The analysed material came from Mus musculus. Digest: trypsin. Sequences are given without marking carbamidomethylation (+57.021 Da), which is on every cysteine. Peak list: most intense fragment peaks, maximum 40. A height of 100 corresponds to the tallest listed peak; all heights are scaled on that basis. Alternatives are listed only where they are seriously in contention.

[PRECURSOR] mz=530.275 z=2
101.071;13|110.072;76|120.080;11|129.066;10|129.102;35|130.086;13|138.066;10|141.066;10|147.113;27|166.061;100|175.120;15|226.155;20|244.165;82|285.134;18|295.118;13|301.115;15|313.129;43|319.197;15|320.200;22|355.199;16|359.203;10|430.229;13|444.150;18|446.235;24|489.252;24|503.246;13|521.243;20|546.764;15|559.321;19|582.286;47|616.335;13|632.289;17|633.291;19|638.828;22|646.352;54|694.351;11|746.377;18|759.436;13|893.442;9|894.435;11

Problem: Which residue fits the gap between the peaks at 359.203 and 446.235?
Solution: Observed difference: 87.032. Matching residue: serine (S). Residue mass: 87.032.

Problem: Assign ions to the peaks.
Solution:
101.07	a2+
129.07	b2+
175.12	y1+
301.12	b4+
359.20	y3+
446.24	y4+
559.32	y5+
646.35	y6+
759.44	y7+

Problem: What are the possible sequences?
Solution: AGGDLSLSPSR
Confidence: confident

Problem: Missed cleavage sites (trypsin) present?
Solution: No.

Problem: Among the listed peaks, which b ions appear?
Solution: b2 and b4.